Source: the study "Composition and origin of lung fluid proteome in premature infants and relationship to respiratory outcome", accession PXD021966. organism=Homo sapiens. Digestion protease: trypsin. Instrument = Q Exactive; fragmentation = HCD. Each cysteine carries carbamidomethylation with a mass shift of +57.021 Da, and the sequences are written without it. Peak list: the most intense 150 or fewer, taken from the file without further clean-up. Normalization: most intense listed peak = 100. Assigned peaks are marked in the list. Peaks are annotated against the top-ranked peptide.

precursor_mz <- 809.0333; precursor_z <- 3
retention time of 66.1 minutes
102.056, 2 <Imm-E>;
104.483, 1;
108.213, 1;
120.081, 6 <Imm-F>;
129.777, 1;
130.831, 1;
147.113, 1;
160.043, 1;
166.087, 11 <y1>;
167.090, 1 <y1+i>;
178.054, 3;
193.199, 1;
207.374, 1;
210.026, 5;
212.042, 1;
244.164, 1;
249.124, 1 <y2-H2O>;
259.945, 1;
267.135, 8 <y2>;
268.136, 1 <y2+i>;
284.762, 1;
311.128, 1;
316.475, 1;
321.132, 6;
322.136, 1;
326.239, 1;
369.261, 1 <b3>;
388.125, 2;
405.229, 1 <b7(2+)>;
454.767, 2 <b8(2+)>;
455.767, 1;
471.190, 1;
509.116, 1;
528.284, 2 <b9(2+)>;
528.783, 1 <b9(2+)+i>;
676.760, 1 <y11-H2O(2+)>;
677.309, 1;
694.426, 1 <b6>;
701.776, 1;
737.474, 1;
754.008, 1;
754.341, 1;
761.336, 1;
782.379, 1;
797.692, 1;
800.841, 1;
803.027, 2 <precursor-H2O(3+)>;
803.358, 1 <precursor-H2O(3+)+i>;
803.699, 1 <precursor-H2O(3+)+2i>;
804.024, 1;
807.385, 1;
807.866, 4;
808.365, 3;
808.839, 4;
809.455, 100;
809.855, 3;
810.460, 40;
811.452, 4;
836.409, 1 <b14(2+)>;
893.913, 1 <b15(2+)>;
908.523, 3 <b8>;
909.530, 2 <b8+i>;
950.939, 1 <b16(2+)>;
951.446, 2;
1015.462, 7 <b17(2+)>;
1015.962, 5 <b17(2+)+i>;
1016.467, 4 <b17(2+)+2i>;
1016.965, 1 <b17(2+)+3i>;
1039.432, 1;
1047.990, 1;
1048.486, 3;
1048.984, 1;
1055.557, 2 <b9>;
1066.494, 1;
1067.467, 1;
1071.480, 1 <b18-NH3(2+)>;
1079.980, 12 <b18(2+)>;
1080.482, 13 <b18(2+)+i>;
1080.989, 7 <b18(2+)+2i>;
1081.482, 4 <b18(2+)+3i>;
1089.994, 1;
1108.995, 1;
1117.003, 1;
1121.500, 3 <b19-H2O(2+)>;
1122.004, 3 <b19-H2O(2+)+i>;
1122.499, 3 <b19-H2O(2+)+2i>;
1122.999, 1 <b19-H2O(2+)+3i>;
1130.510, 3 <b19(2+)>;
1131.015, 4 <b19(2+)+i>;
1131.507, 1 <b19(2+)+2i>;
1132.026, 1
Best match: LVRPEVDVM[Oxidation]CTAFHDNEETF (near certain, 99%)
PTMs: oxidation on M9; Chemical formula: C104H157N27O36S2; Calculated monoisotopic mass: 2424.0726 Da; Mass error: +2.3 ppm; Intensity explained: 37%; Bonds covered: 11 of 19; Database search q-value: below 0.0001; Measured neutral mass: 2424.078 Da; Residues the ladder does not order: L1-R3, P4-V6, C10-H14